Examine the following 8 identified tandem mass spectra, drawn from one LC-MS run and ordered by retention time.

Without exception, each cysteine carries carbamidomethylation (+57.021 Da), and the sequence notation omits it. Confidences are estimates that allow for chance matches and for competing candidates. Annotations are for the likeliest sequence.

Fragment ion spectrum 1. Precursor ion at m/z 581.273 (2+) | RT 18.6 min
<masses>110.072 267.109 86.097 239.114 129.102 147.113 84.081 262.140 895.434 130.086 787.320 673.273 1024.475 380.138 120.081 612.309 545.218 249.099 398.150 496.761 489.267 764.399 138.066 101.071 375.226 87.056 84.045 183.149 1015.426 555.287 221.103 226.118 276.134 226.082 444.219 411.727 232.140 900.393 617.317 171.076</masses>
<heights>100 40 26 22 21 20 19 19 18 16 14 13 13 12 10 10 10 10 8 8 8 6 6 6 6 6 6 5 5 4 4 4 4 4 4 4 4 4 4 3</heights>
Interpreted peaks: Imm-E-H2O (84.045), Imm-K-NH3 (84.081), Imm-L/I (86.097), Imm-N (87.056), Imm-Q (101.071), Imm-H (110.072), Imm-F (120.081), y1-H2O (129.102), y1-NH3 (130.086), y1 (147.113), a2 (239.114), b2-H2O (249.099), y2 (262.140), b2 (267.109), FQ internal (276.134), y3 (375.226), b3-H2O (380.138), b3 (398.150), y4 (489.267), b4 (545.218), b5 (673.273), y6 (764.399), b6 (787.320), y7 (895.434), b7 (900.393), b8 (1015.426), y8 (1024.475)
Possible identities:
1. HEMFQNLDK (0.99)
Share of listed intensity explained: 87%
Bond coverage: 8 of 8
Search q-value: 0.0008
From protein: 3-hydroxybutyryl-CoA dehydrogenase (HMP0721_1665, E6MHW0)
Protein's organism: Pseudoramibacter alactolyticus

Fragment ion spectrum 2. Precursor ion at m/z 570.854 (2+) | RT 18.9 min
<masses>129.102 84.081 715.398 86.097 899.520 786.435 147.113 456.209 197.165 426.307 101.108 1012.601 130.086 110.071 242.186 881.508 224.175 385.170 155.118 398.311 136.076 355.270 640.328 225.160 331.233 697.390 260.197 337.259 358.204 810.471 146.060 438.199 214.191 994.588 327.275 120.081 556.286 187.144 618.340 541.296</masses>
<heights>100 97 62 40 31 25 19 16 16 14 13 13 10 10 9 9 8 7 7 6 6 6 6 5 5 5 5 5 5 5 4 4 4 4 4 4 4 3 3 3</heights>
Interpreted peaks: Imm-K-NH3 (84.081), Imm-L/I (86.097), a1 (101.108), y1-H2O (129.102), y1-NH3 (130.086), y1 (147.113), a2 (214.191), b2-H2O (224.175), b2-NH3 (225.160), b2 (242.186), y2 (260.197), a3 (327.275), y3 (331.233), b3-H2O (337.259), b3 (355.270), y7++ (358.204), PGTE internal (385.170), a4 (398.311), b4 (426.307), PGTEA internal (456.209), y6 (618.340), y7-H2O (697.390), y7 (715.398), y8 (786.435), b8 (810.471), b9 (881.508), y9 (899.520), b10 (994.588), y10 (1012.601)
Possible identities:
1. KLLAPGTEAIK (0.99)
Share of listed intensity explained: 89%
Bond coverage: 8 of 10
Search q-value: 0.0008
From protein: Fructose-1,6-bisphosphate aldolase, class II (fba, E6MI11)
Protein's organism: Pseudoramibacter alactolyticus

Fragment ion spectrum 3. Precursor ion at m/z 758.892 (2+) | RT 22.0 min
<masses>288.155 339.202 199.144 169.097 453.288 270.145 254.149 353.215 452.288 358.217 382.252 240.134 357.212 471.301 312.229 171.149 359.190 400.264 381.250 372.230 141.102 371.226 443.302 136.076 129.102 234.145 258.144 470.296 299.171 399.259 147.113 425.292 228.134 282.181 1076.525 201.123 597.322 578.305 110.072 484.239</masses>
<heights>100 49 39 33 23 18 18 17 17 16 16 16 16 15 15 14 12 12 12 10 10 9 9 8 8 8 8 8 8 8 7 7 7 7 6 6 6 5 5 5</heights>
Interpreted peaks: Imm-H (110.072), y1-H2O (129.102), Imm-Y (136.076), y1 (147.113), b2 (228.134), y2 (234.145), b3 (299.171), y4 (484.239), b6 (578.305), y5 (597.322)
Possible identities:
1. INAAAHLNDLSYSK (0.90)
Share of listed intensity explained: 11%
Bond coverage: 7 of 13
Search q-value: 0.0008
From protein: Large ribosomal subunit protein bL20 (rplT, E6MF00)
Protein's organism: Pseudoramibacter alactolyticus

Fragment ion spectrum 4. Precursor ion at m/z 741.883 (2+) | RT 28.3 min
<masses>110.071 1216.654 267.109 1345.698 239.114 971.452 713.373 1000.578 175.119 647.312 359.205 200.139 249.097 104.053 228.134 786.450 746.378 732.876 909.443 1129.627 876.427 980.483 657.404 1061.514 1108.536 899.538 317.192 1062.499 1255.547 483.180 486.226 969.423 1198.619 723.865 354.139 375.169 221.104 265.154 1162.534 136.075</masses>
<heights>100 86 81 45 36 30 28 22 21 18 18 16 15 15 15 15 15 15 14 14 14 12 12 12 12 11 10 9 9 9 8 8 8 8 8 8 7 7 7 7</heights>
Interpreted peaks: Imm-H (110.071), y1 (175.119), a2 (239.114), b2-H2O (249.097), b2 (267.109), y3 (317.192), b3 (354.139), b4 (483.180), y6 (657.404), p-H2O++ (732.876), y7 (786.450), y8 (899.538), y9 (1000.578), y10 (1129.627), y11 (1216.654), y12 (1345.698)
Possible identities:
1. HESETLEQVIAAR (0.99)
Share of listed intensity explained: 62%
Bond coverage: 9 of 12
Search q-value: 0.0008
From protein: LemA family protein (HMP0721_0294, E6ME61)
Protein's organism: Pseudoramibacter alactolyticus
Likely also present: NLM(+15.99)QAYVGESQAR, charge 2, m/z 741.85; its peaks: b2 (228.134), b3 (375.169), y6 (647.312), y7 (746.378), y8 (909.443), y9 (980.483), y10 (1108.536)

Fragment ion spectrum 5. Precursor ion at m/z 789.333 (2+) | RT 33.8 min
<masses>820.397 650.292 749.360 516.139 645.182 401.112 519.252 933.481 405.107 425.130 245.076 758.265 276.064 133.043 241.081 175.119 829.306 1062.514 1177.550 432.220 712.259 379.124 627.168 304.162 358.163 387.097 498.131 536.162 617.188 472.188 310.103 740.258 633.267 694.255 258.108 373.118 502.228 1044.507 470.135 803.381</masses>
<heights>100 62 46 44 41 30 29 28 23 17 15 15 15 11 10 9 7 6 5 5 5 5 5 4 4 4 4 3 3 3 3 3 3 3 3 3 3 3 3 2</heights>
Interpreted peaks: Imm-C(cam) (133.043), y1 (175.119), b2 (241.081), DE internal (245.076), QE internal (258.108), CD internal (276.064), y2 (304.162), DEI internal (358.163), a3 (373.118), ECD-H2O internal (387.097), b3 (401.112), ECD internal (405.107), y3 (432.220), b4-H2O (498.131), y4-NH3 (502.228), b4 (516.139), y4 (519.252), a5 (617.188), b5-H2O (627.168), y5-NH3 (633.267), b5 (645.182), y5 (650.292), b6-H2O (740.258), y6 (749.360), b6 (758.265), y7 (820.397), b7 (829.306), y8 (933.481), y9-H2O (1044.507), y9 (1062.514), y10 (1177.550)
Possible identities:
1. (-17.03)-QECDEIAVMSQER (0.99)
Share of listed intensity explained: 92%
Bond coverage: 11 of 12
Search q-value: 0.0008
From protein: Acetyl-CoA acetyltransferase (HMP0721_1667, E6MHW2)
Protein's organism: Pseudoramibacter alactolyticus

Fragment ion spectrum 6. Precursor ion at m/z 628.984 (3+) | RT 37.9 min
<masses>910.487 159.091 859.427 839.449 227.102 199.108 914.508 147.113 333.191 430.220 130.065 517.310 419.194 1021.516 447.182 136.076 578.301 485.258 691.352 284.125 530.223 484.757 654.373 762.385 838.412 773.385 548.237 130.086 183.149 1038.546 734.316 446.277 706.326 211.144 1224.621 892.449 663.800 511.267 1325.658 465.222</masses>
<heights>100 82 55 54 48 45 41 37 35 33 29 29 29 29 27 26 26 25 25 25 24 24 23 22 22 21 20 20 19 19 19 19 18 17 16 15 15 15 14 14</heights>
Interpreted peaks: y1-NH3 (130.086), Imm-Y (136.076), y1 (147.113), Imm-W (159.091), a2 (183.149), PE-CO internal (199.108), b2 (211.144), PE internal (227.102), PEG internal (284.125), y2 (333.191), y3 (446.277), y9-NH3++ (511.267), y4 (517.310), PEGYT internal (548.237), y5 (654.373), PEGYTW internal (734.316), y13++ (773.385), y7 (839.449), y8 (910.487), y9-NH3 (1021.516), y9 (1038.546), y10 (1224.621), y11 (1325.658)
Possible identities:
1. IPEGYTWQAGQHALWK (0.99)
Share of listed intensity explained: 62%
Bond coverage: 12 of 15
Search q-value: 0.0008
From protein: Oxidoreductase NAD-binding domain protein (HMP0721_1770, E6MID5)
Protein's organism: Pseudoramibacter alactolyticus

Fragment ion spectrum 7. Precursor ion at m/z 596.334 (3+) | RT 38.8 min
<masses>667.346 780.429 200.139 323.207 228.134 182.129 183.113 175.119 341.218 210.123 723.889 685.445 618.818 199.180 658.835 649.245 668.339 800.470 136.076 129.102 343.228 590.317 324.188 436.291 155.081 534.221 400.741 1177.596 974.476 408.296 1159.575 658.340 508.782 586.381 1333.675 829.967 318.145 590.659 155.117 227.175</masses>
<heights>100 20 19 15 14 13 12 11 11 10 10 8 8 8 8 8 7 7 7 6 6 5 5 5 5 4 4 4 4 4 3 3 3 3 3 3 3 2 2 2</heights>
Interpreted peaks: Imm-Y (136.076), PG internal (155.081), y1 (175.119), LI-CO internal (199.180), a2 (200.139), b2-H2O (210.123), LI internal (227.175), b2 (228.134), PGY internal (318.145), b3-H2O (323.207), b3-NH3 (324.188), b3 (341.218), y6++ (343.228), y7++ (400.741), b4-H2O (436.291), y9++ (508.782), PGYTD internal (534.221), y5 (586.381), y10++ (590.317), p-NH3+++ (590.659), y11++ (618.818), PGYTDD internal (649.245), y12-H2O++ (658.340), y12-NH3++ (658.835), y12++ (667.346), y6 (685.445), y13++ (723.889), y14++ (780.429), y7 (800.470), y15++ (829.967), y12 (1333.675)
Possible identities:
1. QVLIPGYTDDVAALRR (0.99)
Share of listed intensity explained: 85%
Bond coverage: 11 of 15
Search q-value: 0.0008
From protein: Pyruvate formate-lyase-activating enzyme (pflA, E6MHQ7)
Protein's organism: Pseudoramibacter alactolyticus

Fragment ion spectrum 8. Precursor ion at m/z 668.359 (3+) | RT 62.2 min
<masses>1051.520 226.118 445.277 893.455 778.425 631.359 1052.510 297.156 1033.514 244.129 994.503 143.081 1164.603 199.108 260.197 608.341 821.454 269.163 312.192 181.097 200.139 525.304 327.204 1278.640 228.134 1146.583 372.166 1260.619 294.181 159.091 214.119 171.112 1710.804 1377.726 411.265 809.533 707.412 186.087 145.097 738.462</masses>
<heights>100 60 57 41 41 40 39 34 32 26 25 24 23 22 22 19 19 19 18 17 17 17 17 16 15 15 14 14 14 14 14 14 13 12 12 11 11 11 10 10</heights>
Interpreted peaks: b2 (143.081), Imm-W (159.091), LG internal (171.112), PT-H2O internal (181.097), GQ internal (186.087), PT internal (199.108), NL-CO internal (200.139), VN internal (214.119), b3-H2O (226.118), NL internal (228.134), b3 (244.129), y2 (260.197), PTL-H2O internal (294.181), b4-H2O (297.156), PTL internal (312.192), LVN internal (327.204), WGQ internal (372.166), y4 (445.277), PTLVN internal (525.304), b7-H2O (608.341), y5 (631.359), b8-H2O (707.412), y6 (778.425), b9-H2O (821.454), y7 (893.455), y8 (994.503), y9-H2O (1033.514), y9 (1051.520), y10-H2O (1146.583), y10 (1164.603), y11-H2O (1260.619), y11 (1278.640), y12 (1377.726)
Possible identities:
1. AATAPTLVNLGTDFWGQIK (0.99)
Share of listed intensity explained: 88%
Bond coverage: 12 of 18
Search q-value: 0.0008
From protein: Ricin-type beta-trefoil lectin domain protein (HMP0721_0571, E6MEY8)
Protein's organism: Pseudoramibacter alactolyticus

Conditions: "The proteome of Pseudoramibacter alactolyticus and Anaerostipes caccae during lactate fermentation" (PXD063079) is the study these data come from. Organisms in this study: Anaerostipes caccae and Pseudoramibacter alactolyticus. The sample: material: cells; time: mid-exponential phase. Digest: trypsin. Run on Q Exactive, fragmented with HCD.